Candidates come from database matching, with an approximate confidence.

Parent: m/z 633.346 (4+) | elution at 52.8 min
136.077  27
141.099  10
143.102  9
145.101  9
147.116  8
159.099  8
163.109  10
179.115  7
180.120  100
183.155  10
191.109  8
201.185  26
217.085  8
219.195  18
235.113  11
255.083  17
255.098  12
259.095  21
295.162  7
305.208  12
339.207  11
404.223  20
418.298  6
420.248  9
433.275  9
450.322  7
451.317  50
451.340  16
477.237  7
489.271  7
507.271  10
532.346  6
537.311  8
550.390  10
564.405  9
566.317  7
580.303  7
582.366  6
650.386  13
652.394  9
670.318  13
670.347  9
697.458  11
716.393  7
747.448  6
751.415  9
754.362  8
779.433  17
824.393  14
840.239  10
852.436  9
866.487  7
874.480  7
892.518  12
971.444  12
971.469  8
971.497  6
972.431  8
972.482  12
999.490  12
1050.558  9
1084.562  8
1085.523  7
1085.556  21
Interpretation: (itraq8)-N(deam)SYLSELFPLQSYTMK(itraq8)
P(correct): 0.55
Not ruled out: (itraq8)-QVGGTFSSLGAFDTC(cam)FVK(itraq8) selected as M+1, 0.15; something else, 0.30
Annotated peaks (top candidate):
mz,ion
451.317,y1 +K(itraq8)
582.366,y2 +M
874.480,y12^2
420.248,b1 +(itraq8)-N(deam)
507.271,b2 +S
670.347,b3 +Y
999.490,b6 +LSE
489.271,b2-H2O
852.436,b5-H2O
136.077,immonium Y

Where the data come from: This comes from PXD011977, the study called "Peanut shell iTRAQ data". The biological material was derived from Arachis hypogaea. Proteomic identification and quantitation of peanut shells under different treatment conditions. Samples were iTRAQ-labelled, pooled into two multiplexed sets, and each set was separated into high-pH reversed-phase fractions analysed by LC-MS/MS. Enzyme: trypsin. Spectra were acquired on TripleTOF 5600.